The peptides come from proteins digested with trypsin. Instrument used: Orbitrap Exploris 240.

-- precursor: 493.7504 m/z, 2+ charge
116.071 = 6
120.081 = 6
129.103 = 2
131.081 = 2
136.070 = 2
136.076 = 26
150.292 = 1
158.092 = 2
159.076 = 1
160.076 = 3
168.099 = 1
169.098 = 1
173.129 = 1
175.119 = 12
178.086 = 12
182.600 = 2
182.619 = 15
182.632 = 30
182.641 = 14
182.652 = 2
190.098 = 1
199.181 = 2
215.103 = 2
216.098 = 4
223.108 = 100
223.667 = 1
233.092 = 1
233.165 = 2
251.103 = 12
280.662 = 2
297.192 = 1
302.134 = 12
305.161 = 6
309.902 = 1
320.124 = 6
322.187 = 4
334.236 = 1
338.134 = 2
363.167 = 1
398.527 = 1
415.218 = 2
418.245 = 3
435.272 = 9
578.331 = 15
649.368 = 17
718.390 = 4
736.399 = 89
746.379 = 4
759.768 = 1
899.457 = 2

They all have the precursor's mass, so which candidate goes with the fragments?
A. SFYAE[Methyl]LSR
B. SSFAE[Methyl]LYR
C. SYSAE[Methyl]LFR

Final answer: C, SYSAE[Methyl]LFR.

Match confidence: 90%
Peak labels:
120.081 imm F
131.081 internal-SA-CO
136.076 imm Y
158.092 y1-NH3
159.076 internal-SA
175.119 y1
215.103 internal-AE[Methyl]
223.108 a2
233.092 b2-H2O
251.103 b2
280.662 y4-H2O 2+
302.134 internal-SAE[Methyl]
305.161 y2-NH3
320.124 b3-H2O
322.187 y2
338.134 b3
415.218 internal-SAE[Methyl]L
418.245 y3-NH3
435.272 y3
578.331 y4
649.368 y5
718.390 y6-H2O
736.399 y6
899.457 y7